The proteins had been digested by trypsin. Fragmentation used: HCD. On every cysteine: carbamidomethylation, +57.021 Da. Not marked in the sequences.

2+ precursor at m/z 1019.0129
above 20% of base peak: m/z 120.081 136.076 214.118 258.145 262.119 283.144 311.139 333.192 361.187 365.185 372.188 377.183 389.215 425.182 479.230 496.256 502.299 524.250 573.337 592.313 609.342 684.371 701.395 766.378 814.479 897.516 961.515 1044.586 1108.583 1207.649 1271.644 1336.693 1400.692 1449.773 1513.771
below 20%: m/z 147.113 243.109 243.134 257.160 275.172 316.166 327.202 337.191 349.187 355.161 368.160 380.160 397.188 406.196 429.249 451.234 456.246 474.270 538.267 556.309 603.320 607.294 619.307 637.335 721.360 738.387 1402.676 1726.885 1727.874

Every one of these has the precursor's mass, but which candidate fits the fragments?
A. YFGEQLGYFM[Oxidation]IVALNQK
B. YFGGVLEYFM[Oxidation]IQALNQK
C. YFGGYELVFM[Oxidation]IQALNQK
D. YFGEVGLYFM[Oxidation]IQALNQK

B
Counting the matched b and y ions gives 8 for A, 19 for B, 15 for C and 14 for D.

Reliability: 0.99
Ion assignments:
mz,ion
496.256,a5
283.144,a2
389.215,y3
573.337,y5
1271.644,y10
1400.692,y11
1108.583,y9
1513.771,y12
136.076,immonium Y
701.395,y6
502.299,y4
1207.649,y10-CH4SO
425.182,b4
524.250,b5
961.515,y8
814.479,y7
1044.586,y9-CH4SO
361.187,int(FGGV)
1449.773,y12-CH4SO
311.139,b2
1336.693,y11-CH4SO
684.371,y6-NH3
214.118,int(GGV)
372.188,y3-NH3
609.342,a6
897.516,y8-CH4SO
262.119,int(FGG)
120.081,immonium F
766.378,b7
258.145,y2-NH3
637.335,b6
397.188,a4
368.160,b3
275.172,y2
406.196,int(LEY)
1727.874,y15 iso1
327.202,int(GGVL)
738.387,a7
243.109,int(NQ)
257.160,y2-H2O
243.134,int(LE)
1726.885,y15
556.309,y5-NH3
147.113,y1